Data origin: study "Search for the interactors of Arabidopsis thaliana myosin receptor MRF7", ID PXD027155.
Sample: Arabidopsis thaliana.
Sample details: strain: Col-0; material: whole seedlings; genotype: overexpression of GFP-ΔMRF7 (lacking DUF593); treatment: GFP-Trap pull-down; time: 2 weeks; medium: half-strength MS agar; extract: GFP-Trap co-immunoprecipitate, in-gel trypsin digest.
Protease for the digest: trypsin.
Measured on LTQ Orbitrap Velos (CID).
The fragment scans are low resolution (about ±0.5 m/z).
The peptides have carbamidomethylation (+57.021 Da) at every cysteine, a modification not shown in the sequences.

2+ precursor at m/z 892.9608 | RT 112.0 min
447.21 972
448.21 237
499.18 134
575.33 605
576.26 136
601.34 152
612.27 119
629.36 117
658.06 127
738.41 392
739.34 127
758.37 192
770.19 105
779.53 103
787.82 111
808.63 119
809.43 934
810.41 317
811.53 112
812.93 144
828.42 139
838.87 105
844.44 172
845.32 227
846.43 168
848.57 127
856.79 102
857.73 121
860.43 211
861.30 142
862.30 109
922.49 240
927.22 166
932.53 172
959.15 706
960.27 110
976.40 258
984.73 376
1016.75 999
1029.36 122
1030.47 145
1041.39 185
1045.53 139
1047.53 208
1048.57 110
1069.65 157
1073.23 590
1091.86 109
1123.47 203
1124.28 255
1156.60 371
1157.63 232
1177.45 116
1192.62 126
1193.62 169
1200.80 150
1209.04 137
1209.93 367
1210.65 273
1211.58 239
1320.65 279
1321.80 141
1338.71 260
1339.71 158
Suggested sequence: QVQCISFIAYKPPSF, probability 99%
Explained intensity: 52%; Bonds covered: 8 of 14; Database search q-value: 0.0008; Neutral mass: 1783.907 Da; Order not fixed by the main ion series: Q1-V2, Q3-I5, P12-F15
Peak identities: 447.21 = y4; 448.21 = y4+i; 499.18 = b4-NH3; 575.33 = y5; 576.26 = y5+i; 601.34 = a5; 612.27 = b5-NH3; 629.36 = b5; 738.41 = y6; 739.34 = y6+i; 779.53 = y13²⁺; 809.43 = y7; 810.41 = y7+i; 845.32 = b7-H2O; 922.49 = y8; 976.40 = b8; 1030.47 = b9-NH3; 1047.53 = b9; 1048.57 = b9+i; 1069.65 = y9; 1156.60 = y10; 1157.63 = y10+i; 1192.62 = b10-H2O; 1193.62 = b10-NH3; 1210.65 = b10; 1211.58 = b10+i; 1320.65 = b11-H2O; 1321.80 = b11-H2O+i; 1338.71 = b11; 1339.71 = b11+i